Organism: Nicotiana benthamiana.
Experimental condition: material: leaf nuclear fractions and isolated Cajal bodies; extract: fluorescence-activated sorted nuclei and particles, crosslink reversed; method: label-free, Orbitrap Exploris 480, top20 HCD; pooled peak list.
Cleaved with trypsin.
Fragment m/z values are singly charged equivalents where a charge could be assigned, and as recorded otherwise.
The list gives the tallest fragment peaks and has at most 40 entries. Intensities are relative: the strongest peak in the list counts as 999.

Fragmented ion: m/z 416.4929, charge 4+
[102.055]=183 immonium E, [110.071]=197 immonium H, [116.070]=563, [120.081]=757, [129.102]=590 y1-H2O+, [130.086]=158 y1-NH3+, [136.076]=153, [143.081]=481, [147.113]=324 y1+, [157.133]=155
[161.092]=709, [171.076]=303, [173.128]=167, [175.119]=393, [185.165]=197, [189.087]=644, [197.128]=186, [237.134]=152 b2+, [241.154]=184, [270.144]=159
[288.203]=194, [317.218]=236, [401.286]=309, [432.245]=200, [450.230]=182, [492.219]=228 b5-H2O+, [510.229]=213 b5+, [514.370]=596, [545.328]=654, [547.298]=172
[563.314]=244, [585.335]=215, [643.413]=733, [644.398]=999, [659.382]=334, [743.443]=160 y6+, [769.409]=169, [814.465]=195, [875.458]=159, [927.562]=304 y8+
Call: HVDASILALKEPNKK
P(correct): 0.90
Next best: none
Modifications: none; Theoretical neutral mass: 1661.9465 Da; Error: -2.4 ppm; Explained intensity: 19%; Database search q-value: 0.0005; Neutral mass: 1661.942 Da; Order taken from the database: H1-V2, D3-S5, A8-L9, K10-K14